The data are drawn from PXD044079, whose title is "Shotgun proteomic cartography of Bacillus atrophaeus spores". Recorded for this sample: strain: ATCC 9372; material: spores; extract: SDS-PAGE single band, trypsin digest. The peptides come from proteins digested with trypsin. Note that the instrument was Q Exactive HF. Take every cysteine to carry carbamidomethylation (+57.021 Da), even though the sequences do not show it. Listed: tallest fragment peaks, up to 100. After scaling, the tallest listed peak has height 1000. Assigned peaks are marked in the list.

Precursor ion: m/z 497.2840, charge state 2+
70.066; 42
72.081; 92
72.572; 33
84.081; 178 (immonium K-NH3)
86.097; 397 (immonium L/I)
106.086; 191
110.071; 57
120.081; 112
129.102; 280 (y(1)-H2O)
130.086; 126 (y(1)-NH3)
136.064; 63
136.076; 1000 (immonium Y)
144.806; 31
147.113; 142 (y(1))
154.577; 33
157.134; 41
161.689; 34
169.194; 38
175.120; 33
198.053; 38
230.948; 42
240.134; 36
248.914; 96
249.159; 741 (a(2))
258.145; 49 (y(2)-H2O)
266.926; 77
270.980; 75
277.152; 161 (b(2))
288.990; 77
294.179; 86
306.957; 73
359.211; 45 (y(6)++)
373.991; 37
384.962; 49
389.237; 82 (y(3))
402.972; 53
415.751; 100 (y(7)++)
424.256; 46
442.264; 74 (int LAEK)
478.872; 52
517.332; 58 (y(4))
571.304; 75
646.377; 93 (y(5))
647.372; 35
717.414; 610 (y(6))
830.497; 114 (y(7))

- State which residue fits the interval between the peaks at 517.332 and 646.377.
  Spacing 129.045 -> glutamate (E), residue mass 129.043.

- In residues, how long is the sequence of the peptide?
  Residue count: 8.

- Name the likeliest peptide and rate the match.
  YLAEKLEK (prob. 0.99)

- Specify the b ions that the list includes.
  b2.

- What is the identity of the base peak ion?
  Peak m/z 136.076 -> immonium Y: the immonium ion of tyrosine.

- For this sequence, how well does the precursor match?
  We calculate m/z 497.2844, so the error is -0.8 ppm.